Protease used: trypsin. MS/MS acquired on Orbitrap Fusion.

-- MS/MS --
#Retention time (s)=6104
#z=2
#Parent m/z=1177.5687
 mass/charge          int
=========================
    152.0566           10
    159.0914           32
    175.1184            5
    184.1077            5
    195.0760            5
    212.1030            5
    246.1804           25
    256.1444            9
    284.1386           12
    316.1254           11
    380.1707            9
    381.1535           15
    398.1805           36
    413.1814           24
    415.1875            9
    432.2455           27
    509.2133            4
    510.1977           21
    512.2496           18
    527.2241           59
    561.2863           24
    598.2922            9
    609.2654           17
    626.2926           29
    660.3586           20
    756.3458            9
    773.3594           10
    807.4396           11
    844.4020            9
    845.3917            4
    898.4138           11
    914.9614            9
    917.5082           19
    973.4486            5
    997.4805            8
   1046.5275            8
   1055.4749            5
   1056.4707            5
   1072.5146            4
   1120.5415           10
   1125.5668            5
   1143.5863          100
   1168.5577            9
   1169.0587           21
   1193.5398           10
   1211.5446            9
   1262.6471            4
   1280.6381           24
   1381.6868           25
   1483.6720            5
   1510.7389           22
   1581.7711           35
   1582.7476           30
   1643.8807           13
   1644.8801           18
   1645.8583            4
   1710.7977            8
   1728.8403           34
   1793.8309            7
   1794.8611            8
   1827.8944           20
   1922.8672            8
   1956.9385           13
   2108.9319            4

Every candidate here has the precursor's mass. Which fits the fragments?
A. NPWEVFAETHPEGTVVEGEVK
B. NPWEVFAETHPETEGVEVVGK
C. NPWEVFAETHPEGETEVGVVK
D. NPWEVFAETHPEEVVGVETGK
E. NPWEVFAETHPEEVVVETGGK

NPWEVFAETHPEGTVVEGEVK, choice A. A count of matched b and y ions gives 26 for A, 19 for B, 21 for C, 19 for D and 19 for E.

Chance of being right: 99%
Marked peaks:
mz,ion
159.09,imm W
184.11,a2
195.08,b2-NH3
212.10,b2
246.18,y2
256.14,int(PW-CO)
284.14,int(PW)
380.17,b3-H2O
381.15,b3-NH3
398.18,b3
413.18,int(PWE)
432.25,y4
509.21,b4-H2O
510.20,b4-NH3
512.25,int(PWEV)
527.22,b4
561.29,y5
598.29,a5
609.27,b5-NH3
626.29,b5
660.36,y6
756.35,b6-NH3
773.36,b6
844.40,b7
917.51,y9
973.45,b8
1046.53,y10
1056.47,b9-H2O
1120.54,y20^2
1125.57,y11-H2O
1143.59,y11
1168.56,precursor-H2O^2
1169.06,precursor-NH3^2
1193.54,b10-H2O
1211.54,b10
1262.65,y12-H2O
1280.64,y12
1381.69,y13
1510.74,y14
1581.77,y15
1728.84,y16
1793.83,b16
1827.89,y17
1922.87,b17
1956.94,y18
2108.93,b19